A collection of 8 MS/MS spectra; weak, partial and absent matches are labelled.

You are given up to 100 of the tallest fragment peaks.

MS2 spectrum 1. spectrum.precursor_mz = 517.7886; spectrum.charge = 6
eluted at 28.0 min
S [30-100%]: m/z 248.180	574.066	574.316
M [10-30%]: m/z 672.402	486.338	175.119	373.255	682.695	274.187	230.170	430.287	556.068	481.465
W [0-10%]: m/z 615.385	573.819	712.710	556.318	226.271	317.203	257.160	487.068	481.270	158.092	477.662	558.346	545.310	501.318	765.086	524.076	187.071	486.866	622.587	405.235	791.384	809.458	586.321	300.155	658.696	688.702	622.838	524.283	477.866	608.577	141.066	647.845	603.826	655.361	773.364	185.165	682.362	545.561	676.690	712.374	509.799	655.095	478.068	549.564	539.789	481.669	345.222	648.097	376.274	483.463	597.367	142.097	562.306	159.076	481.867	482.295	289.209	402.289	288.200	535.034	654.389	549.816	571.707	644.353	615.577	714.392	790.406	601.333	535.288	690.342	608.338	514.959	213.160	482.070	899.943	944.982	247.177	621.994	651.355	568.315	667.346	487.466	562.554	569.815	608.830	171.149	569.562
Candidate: no reliable match

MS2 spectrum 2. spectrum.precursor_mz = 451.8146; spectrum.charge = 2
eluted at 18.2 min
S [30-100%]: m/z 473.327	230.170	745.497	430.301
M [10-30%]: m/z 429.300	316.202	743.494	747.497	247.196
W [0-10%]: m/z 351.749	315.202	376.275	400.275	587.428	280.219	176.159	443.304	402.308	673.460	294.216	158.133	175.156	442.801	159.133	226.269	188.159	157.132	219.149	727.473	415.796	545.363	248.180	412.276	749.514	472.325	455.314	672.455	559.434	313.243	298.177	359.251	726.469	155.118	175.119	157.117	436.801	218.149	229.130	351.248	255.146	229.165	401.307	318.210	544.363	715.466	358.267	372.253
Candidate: no peptide assigned

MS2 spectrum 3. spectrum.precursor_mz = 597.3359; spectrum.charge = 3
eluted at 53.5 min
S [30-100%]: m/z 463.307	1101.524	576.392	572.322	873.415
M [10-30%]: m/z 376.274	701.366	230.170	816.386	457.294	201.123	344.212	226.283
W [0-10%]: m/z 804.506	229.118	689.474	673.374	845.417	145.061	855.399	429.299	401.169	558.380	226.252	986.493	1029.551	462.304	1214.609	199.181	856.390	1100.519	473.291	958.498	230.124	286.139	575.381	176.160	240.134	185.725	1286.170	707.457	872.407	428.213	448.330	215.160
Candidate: unknown

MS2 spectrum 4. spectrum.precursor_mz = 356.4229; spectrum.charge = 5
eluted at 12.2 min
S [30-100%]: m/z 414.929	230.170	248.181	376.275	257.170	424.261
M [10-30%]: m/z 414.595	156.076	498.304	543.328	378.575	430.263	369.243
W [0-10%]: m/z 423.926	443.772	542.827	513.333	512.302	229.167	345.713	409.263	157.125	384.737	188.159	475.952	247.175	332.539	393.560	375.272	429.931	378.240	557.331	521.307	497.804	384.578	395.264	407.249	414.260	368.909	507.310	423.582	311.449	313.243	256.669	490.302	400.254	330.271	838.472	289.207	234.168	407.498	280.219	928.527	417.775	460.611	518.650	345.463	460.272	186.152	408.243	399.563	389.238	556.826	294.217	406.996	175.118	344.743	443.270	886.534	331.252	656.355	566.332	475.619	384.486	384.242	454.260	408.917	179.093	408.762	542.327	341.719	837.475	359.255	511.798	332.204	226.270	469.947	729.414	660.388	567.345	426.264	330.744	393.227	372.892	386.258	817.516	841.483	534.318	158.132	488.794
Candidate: unknown

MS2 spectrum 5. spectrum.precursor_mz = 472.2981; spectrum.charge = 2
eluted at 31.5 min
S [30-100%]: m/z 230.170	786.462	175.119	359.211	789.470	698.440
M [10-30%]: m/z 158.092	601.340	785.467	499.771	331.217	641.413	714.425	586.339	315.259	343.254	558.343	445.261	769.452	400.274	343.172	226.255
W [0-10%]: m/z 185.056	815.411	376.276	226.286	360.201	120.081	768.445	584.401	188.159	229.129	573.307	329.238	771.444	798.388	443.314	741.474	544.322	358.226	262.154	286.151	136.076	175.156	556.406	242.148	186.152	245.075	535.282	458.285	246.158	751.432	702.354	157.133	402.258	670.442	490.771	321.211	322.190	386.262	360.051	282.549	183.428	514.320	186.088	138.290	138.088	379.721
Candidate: (tmt)-LGALGGAR [leaning, 75%]; else none of these [doubtful, 25%]
Peak annotations: 158.092 [y1-NH3]; 175.119 [y1]; 186.088 [int. GGA]; 229.129 [y2-NH3]; 230.170 [intact tag]; 242.148 [int. GAL]; 246.158 [y2]; 286.151 [y3-NH3]; 315.259 [a1]; 343.172 [y4-NH3]; 343.254 [b1]; 360.201 [y4]; 400.274 [b2]; 443.314 [a3]; 544.322 [y6]; 584.401 [b4]; 601.340 [y7]; 641.413 [b5]; 670.442 [a6]; 698.440 [b6]

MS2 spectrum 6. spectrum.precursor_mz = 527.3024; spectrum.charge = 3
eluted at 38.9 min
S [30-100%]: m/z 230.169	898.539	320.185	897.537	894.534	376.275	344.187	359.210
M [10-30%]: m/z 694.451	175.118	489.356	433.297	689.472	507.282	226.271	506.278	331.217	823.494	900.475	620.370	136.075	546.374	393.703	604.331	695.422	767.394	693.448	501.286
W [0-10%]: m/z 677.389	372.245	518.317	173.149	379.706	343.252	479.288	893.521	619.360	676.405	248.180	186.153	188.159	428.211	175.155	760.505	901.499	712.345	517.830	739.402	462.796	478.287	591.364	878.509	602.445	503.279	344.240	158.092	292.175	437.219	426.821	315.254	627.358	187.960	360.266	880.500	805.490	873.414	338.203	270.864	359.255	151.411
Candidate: none found

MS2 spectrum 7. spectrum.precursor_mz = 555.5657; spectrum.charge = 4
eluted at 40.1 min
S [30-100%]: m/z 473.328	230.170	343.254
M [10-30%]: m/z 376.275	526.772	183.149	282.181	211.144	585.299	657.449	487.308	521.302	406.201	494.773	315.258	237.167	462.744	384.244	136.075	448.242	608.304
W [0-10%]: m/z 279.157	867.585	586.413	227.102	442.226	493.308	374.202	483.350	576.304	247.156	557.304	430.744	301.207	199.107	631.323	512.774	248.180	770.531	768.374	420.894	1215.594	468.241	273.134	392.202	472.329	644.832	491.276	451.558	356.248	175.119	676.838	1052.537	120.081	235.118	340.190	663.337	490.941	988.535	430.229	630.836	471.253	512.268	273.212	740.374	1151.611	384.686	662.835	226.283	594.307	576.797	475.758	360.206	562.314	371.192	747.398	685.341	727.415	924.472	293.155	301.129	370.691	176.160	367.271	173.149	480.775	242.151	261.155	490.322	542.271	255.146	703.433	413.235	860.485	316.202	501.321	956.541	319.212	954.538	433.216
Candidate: none found

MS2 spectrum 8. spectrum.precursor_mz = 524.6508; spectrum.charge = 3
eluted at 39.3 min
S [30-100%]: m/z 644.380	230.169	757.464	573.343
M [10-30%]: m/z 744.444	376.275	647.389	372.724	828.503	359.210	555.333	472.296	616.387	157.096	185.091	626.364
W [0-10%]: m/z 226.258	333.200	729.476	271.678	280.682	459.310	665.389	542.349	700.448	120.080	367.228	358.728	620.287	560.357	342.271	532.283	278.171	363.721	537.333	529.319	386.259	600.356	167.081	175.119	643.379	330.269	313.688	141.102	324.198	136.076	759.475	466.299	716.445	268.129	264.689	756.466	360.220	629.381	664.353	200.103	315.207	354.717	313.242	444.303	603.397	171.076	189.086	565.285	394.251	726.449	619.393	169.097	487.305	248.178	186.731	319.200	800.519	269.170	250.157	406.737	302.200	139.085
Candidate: no peptide assigned

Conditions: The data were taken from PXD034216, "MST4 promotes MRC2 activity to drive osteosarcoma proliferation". Sampled organism(s): Homo sapiens. The sample was digested using trypsin. MS2 spectra: HCD, acquired on Orbitrap Fusion.